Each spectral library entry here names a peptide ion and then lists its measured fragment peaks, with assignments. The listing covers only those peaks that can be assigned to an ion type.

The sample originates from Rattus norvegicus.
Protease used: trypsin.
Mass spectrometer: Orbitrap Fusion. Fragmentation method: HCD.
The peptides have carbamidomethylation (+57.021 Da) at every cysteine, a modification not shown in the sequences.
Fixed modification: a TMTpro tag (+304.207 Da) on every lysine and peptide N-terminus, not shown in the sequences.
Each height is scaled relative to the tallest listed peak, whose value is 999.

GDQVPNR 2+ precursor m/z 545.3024
[158.092, 78] "y1-NH3", [175.119, 465] "y1", [212.103, 169] "PN internal", [244.093, 40] "DQ internal", [272.135, 163] "y2-NH3",
[305.215, 44] "tag ion", [362.236, 51] "b1", [369.188, 640] "y3-NH3", [386.215, 431] "y3", [477.263, 463] "b2",
[485.283, 123] "y4", [536.789, 64] "p-NH3++", [577.326, 76] "a3", [596.315, 117] "y5-NH3", [605.321, 472] "b3",
[613.341, 999] "y5", [676.395, 176] "a4", [704.390, 307] "b4"
Estimated probability: 95%

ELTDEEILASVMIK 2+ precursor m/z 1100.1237
[305.214, 516] "tag ion", [434.257, 279] "b1", [451.320, 999] "y1", [564.404, 250] "y2", [695.444, 208] "y3",
[763.415, 247] "b4", [1021.500, 283] "b6", [1134.582, 169] "b7", [1247.670, 160] "b8"
Estimated probability: 99%

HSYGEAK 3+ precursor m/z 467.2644
[136.076, 730] "Y immonium", [187.071, 65] "GE internal", [221.640, 999] "b1++", [256.151, 273] "b2-H2O++", [265.156, 375] "b2++",
[305.214, 388] "tag ion", [337.683, 65] "b3-H2O++", [375.198, 240] "b4++", [414.278, 239] "a1", [442.273, 641] "b1",
[451.320, 565] "y1", [501.310, 126] "a2", [511.295, 217] "b2-H2O", [522.357, 423] "y2", [529.305, 315] "b2",
[651.399, 73] "y3", [708.420, 251] "y4"
Estimated probability: 99%